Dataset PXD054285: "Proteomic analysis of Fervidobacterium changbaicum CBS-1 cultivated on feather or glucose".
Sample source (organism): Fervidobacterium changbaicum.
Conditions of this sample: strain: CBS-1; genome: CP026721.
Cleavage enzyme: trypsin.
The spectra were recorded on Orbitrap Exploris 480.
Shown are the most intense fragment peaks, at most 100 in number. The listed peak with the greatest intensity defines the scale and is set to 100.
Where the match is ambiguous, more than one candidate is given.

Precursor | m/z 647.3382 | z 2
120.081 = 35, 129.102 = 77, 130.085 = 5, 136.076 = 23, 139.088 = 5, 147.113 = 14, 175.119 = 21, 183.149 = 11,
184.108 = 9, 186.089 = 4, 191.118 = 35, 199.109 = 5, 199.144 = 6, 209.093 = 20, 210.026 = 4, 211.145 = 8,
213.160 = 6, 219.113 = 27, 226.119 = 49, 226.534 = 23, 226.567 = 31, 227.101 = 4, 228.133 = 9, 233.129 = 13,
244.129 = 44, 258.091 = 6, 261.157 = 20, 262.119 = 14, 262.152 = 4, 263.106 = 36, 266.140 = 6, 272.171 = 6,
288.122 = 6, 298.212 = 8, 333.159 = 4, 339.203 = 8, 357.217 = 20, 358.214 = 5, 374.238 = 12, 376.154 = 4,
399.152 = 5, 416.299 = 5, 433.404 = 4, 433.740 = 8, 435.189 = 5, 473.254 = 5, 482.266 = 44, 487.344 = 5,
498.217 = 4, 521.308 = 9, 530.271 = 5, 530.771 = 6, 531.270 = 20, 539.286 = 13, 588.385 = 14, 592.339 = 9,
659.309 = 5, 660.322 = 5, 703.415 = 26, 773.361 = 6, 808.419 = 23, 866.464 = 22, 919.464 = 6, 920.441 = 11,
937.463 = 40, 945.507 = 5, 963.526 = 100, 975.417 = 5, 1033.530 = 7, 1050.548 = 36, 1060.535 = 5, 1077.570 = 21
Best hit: DKIESEAFLNK (almost certain)
PTMs: none
Chemical formula: C57H92N14O20
Monoisotopic mass: 1292.6612 Da
Protein match: GGDEF domain-containing protein (CBS1_04305, A0ABX5QSF0)
Location: 28-38
Order not shown by the fragments: D1-K2, S5-E6
Peak identities: 120.08 is immonium F, 129.10 is y1-H2O, 130.09 is y1-NH3, 147.11 is y1, 226.12 is b2-H2O, 227.10 is b2-NH3, 244.13 is b2, 261.16 is y2, 288.12 is int(SEA), 339.20 is b3-H2O, 357.22 is b3, 374.24 is y3, 435.19 is int(SEAF), 521.31 is y4, 592.34 is y5, 773.36 is b7, 808.42 is y7, 919.46 is y8-H2O, 920.44 is b8, 937.46 is y8, 1033.53 is b9, 1050.55 is y9